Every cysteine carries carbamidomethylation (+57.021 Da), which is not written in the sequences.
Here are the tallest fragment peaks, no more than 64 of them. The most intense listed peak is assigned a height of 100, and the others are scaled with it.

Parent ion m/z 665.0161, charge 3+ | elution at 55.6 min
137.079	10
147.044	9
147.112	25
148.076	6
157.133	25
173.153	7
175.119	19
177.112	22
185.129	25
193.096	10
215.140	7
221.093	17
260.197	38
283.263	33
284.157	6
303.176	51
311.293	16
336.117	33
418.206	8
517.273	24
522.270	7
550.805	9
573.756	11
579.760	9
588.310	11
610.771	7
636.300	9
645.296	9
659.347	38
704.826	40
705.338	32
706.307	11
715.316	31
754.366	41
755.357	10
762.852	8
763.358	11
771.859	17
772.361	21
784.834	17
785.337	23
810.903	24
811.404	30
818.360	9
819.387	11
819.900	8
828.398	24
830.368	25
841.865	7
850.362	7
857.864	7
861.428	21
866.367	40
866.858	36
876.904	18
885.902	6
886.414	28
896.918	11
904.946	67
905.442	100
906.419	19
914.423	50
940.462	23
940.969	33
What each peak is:
mz,ion
175.119,y1+ +R
303.176,y3+ +GA
418.206,y4+ +D
517.273,y5+ +V
588.310,y6+ +A
659.347,y7+ +A
579.760,y11++
636.300,y12++ +L
704.826,y13++ +H
754.366,y14++ +V
810.903,y15++ +L
861.428,y16++ +T
904.946,y17++ +S
940.462,y18++ +A
185.129,b2+ +LA
522.270,b10++
157.133,a2+
811.404,y15++ isotope
905.442,y17++ isotope
940.969,y18++ isotope
Leading candidate: LASTLVHLGEYQAAVDGAR plus a sodium ion in place of a proton (+21.982 Da), site not determined
Confidence: 90%

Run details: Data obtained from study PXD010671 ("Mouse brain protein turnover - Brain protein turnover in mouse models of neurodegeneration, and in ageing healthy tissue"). The material is from Mus musculus. Mice fed 13C6-lysine diet for 6-8 days; tissue fractionated, proteins detergent-extracted, SDS-PAGE, 16 gel slices in-gel trypsin digested; nanoLC C18 120 min gradient, Q Exactive Plus DDA HCD; SILAM turnover and label-free quantification in MaxQuant. Conditions of this sample: medium: heavy lysine (13C6-lysine) diet. Proteins were cut into peptides with trypsin. Fragmented using HCD.